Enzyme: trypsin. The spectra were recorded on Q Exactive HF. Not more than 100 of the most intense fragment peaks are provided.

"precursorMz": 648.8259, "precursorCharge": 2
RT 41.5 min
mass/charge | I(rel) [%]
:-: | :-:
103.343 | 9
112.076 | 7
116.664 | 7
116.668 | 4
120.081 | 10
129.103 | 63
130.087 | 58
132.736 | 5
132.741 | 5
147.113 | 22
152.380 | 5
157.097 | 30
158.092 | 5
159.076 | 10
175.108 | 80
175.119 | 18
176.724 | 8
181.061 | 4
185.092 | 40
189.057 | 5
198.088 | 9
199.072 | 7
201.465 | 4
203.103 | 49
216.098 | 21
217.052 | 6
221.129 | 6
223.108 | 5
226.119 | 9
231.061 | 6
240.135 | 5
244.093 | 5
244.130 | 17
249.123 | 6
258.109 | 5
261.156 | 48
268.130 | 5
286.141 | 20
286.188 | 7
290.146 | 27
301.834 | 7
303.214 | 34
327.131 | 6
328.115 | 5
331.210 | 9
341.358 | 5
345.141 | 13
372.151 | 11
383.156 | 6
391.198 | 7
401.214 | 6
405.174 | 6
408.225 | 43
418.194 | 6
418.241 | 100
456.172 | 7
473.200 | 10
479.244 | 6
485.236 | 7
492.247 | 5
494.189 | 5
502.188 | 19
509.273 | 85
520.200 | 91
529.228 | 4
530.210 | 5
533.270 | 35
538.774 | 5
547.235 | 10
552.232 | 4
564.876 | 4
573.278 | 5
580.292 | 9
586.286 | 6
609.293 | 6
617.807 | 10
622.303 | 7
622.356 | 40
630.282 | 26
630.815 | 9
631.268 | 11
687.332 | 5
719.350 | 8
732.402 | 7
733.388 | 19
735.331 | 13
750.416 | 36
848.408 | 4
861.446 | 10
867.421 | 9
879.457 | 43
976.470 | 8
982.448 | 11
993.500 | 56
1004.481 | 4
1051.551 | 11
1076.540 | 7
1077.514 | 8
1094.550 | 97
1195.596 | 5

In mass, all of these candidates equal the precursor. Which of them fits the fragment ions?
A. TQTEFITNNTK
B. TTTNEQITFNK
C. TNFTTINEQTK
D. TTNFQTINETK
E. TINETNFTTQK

B fits best. Matched b and y ion counts: 2 for A, 13 for B, 4 for C, 4 for D and 2 for E.

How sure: very strong
Marked peaks:
y9	1094.550
y4	509.273
a2	175.108
y1-H2O	129.103
y1-NH3	130.087
y8	993.500
b2	203.103
y2	261.156
y3	408.225
y7	879.457
b2-H2O	185.092
y5	622.356
y6	750.416
y1	147.113
int. TN	216.098
b3-H2O	286.141
y6-NH3	733.388
y2-NH3	244.130
int. TNE	345.141
int. NEQ	372.151
y7-H2O	861.446
immonium F	120.081
b5	547.235
int. TNEQ	473.200
int. TN-H2O	198.088
y8-NH3	976.470
y9-NH3	1077.514
y6-H2O	732.402
int. NEQI	485.236
y3-NH3	391.198
y9-H2O	1076.540
b4	418.194
int. TF-CO	221.129
int. TNE-H2O	327.131
int. TF	249.123
y10	1195.596
int. EQ	258.109
y9-H2O 2+	538.774
y4-NH3	492.247
b5-NH3	530.210
int. NE	244.093
b5-H2O	529.228